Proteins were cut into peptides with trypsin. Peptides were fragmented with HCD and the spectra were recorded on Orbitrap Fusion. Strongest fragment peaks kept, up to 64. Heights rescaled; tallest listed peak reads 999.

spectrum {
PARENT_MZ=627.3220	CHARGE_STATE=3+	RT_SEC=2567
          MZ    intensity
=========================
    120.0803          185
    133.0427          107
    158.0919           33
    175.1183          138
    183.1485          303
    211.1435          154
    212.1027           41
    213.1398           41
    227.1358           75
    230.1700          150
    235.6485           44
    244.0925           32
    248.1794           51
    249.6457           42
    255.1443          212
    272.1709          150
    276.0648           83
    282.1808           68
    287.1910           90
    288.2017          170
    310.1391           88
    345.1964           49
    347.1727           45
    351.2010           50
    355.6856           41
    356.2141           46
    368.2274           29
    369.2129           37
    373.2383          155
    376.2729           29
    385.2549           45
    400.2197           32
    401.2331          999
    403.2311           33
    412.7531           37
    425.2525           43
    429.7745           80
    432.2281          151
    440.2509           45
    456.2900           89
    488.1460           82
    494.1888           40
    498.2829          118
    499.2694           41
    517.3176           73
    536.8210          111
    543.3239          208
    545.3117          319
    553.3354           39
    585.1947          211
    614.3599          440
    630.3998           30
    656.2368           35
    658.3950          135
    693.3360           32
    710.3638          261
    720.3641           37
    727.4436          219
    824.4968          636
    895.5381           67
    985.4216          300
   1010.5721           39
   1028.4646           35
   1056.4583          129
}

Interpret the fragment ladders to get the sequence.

Charge 3+ and m/z 627.3220 put the neutral mass of the precursor at 1878.944 Da.

y series, C-terminal residue first, counted from water plus a proton (19.018):
y1 175.1183: +156.1005 = R
y2 272.1709: +97.0526 = P
y3 385.2549: +113.0840 = L/I
y4 456.2900: +71.0351 = A
y5 543.3239: +87.0339 = S
y6 614.3599: +71.0360 = A
y7 727.4436: +113.0837 = L/I
y8 824.4968: +97.0532 = P
y9 895.5381: +71.0413 = A
MH+ minus the last y ion: 984.41 = a stretch that the mass alone does not identify

b ions, from the N-terminus, starting at a proton (1.007):
b1 287.1910: +286.1837 = G with the terminal +229.16
b2 401.2331: +114.0421 = N
b3 498.2829: +97.0498 = P
b5 710.3638: +212.0809 = possibly D + P (order not shown)
b7 985.4216: +275.0578 = possibly C(+57.02) + D (order not shown)
b8 1056.4583: +71.0367 = A

These singly charged ions give only part of the sequence: [+229.1629]-GNP<gap 212.0809><gap 275.0578>APLASALPR. Leu and Ile weigh the same, so both are written L.

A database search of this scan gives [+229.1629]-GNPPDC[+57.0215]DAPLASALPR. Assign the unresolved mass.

212.0809 = PD (calculated 212.080)
275.0578 = C[+57.0215]D (calculated 275.058)
Its calculated mass is 1878.946 Da, and the precursor gives 1878.944.

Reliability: 99%
Identified fragments:
- y1, 175.1183
- y2, 272.1709
- y3, 385.2549
- y4, 456.2900
- y5, 543.3239
- y6, 614.3599
- y7, 727.4436
- y8, 824.4968
- y8²⁺, 412.7531
- y9, 895.5381
- b1, 287.1910
- b2, 401.2331
- b3, 498.2829
- b5, 710.3638
- b7, 985.4216
- b8, 1056.4583
- y1-NH3, 158.0919
- y2-NH3, 255.1443
- y3-NH3, 368.2274
- b5-NH3, 693.3360
- a2, 373.2383
- a8, 1028.4646
- int(PL-CO), 183.1485
- int(PL), 211.1435
- int(NP), 212.1027
- int(DC[+57.0215]), 276.0648
- int(APL), 282.1808
- int(PPD), 310.1391
- int(PLAS), 369.2129
- int(PLASA), 440.2509
- int(PDC[+57.0215]D), 488.1460
- int(PLASAL), 553.3354
- int(PPDC[+57.0215]D), 585.1947
- int(PPDC[+57.0215]DA), 656.2368
- imm(C(cam)), 133.0427
- cleaved tag, 230.1700